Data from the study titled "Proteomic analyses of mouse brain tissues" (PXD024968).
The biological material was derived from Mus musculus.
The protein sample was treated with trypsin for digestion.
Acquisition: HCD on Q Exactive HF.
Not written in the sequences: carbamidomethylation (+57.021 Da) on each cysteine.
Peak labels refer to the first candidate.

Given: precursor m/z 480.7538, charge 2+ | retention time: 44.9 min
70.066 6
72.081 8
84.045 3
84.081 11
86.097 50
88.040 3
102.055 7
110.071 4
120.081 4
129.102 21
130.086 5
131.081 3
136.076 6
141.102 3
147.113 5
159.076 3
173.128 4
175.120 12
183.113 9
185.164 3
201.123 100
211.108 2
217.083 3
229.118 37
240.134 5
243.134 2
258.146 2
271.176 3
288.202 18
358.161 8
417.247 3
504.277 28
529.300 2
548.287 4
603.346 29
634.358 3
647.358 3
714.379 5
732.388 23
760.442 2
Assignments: y1 +R at 175.120, y2 +I at 288.202, y3 +E at 417.247, y4 +S at 504.277, y5 +V at 603.346, y6 +E at 732.388, b2 +DL at 229.118, b3 +E at 358.161, y2-NH3 at 271.176, y6-H2O at 714.379, b2-H2O at 211.108, a1 at 88.040, a2 at 201.123, internal-SE at 217.083, internal-LE at 243.134, immonium V at 72.081, immonium E-H2O at 84.045, immonium L/I at 86.097, immonium E at 102.055
Matches: {"DLEVSEIR": "99%"}
Modifications: none | Elemental formula: C40H69N11O16 | Calculated mass: 959.4924 Da | Error: +0.7 ppm | Backbone bonds with an ion: 6 of 7 | Protein: Titin (Ttn, A2ASS6) | Position in protein: 19104-19111 | Observed mass: 959.493 Da | Stretches of unproven order: D1-L2